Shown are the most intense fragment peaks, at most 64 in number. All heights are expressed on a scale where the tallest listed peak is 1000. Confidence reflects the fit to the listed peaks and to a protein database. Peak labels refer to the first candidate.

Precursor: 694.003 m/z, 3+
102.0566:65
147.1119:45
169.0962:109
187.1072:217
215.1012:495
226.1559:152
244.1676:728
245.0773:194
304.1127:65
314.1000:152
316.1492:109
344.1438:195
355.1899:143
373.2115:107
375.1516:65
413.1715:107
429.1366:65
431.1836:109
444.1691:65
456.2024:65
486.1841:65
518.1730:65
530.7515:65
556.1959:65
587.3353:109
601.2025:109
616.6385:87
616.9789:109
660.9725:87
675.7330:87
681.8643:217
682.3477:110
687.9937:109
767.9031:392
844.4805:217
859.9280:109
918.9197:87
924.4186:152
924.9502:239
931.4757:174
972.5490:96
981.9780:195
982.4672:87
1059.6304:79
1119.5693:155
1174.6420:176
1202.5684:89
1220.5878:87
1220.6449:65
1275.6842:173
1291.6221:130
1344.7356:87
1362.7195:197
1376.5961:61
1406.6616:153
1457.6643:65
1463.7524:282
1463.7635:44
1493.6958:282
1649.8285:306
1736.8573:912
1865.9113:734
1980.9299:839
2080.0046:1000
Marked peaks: 147.1119 (y1 +K), 244.1676 (y2 +P), 373.2115 (y3 +E), 187.1072 (y3++), 587.3353 (y5 +TL), 844.4805 (y7 +KE), 1174.6420 (y10 +DSK), 1275.6842 (y11 +T), 1362.7195 (y12 +S), 681.8643 (y12++), 1463.7635 (y13 +T), 767.9031 (y14++ +A), 1649.8285 (y15 +D), 1736.8573 (y16 +S), 1865.9113 (y17 +E), 1980.9299 (y18 +D), 215.1012 (b2 +VD), 344.1438 (b3 +E), 431.1836 (b4 +S), 918.9197 (b17++), 226.1559 (y2-H2O), 859.9280 (y16-H2O++), 924.9502 (y17-NH3++), 981.9780 (y18-H2O++), 982.4672 (y18-NH3++), 413.1715 (b4-H2O), 316.1492 (a3), 687.9937 (prec-H2O+++), 2080.0046 (prec), 245.0773 (internal-DE), 304.1127 (internal-STD), 375.1516 (internal-SDAT), 102.0566 (imm(E))
Best hit: VDESDATSTDSKKETLEPK, probability 0.99
PTMs: none
Formula: C85H142N22O38
Theoretical neutral mass: 2078.9855 Da
Share of listed intensity explained: 72%
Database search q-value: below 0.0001
Precursor neutral mass: 2078.987 Da

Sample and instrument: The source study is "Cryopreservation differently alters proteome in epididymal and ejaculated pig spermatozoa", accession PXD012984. The sample originates from Sus scrofa domesticus. The protein sample was treated with trypsin for digestion. The experiment used TripleTOF 5600 as its mass spectrometer.